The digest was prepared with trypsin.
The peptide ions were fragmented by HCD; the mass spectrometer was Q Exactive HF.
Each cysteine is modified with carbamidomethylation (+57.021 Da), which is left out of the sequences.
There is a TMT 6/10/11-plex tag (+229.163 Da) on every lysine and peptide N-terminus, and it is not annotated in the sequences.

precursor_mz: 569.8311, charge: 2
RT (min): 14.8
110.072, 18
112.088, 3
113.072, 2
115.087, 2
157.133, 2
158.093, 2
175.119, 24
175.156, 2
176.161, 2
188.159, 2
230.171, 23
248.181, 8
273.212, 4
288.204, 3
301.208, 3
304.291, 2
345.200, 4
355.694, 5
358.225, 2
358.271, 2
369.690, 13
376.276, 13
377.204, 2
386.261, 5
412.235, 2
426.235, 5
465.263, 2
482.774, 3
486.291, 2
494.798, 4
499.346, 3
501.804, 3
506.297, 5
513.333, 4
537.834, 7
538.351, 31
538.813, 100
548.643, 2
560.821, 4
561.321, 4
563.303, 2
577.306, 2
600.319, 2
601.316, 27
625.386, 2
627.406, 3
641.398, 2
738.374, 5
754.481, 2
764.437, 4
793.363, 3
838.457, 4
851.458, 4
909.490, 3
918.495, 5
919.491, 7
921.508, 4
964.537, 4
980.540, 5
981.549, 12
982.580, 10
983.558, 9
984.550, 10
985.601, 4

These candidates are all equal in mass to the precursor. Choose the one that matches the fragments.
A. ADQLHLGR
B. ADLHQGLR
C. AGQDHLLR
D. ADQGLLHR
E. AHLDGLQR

C, sequence AGQDHLLR. Matching the b and y ions to the spectrum gives 5 for A, 8 for B, 14 for C, 7 for D and 5 for E.

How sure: firm
Fragment assignments:
ion	m/z
imm H	110.072
imm R-NH3	112.088
y(1)-NH3	158.093
y(1)	175.119
tag ion	230.171
a(1)	273.212
y(2)	288.204
b(1)	301.208
b(2)	358.225
b(5) 2+	369.690
b(6) 2+	426.235
b(7) 2+	482.774
b(3)	486.291
y(4)	538.351
p-H2O 2+	560.821
p-NH3 2+	561.321
b(4)	601.316
b(5)	738.374
y(7)	838.457
b(6)	851.458
b(7)	964.537